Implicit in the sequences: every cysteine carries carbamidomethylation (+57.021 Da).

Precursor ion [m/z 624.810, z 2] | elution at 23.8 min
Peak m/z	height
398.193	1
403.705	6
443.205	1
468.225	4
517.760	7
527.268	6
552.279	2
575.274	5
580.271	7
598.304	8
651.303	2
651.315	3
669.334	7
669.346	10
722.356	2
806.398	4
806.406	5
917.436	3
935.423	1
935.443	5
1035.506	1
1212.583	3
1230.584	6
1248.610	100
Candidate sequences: {"VDVEHAASQHR": "high, 99%"}
Mods: none
Explained intensity: 86%
Bonds covered: 7 of 10
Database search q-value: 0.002
Residues whose order the peaks leave open: S8-R11
Peak assignments: 527.27: y4; 598.30: y5; 669.35: y6; 806.40: y7; 403.71: y7++; 935.44: y8; 468.23: y8++; 517.76: y9++; 575.27: y10++; 580.27: b5; 651.32: b6; 722.36: b7; 917.44: y8-H2O; 552.28: a5; 1248.61: precursor

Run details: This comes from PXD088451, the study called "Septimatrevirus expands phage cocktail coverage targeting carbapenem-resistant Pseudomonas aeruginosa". Septimatrevirus and Pbunavirus phages were isolated and characterized for host range against carbapenem-resistant Pseudomonas aeruginosa, cytotoxicity and cocktail stability. Proteomics was used to characterize a purified phage preparation (virion proteins); a single run is deposited. The proteins had been digested by trypsin. Spectrometer: timsTOF HT.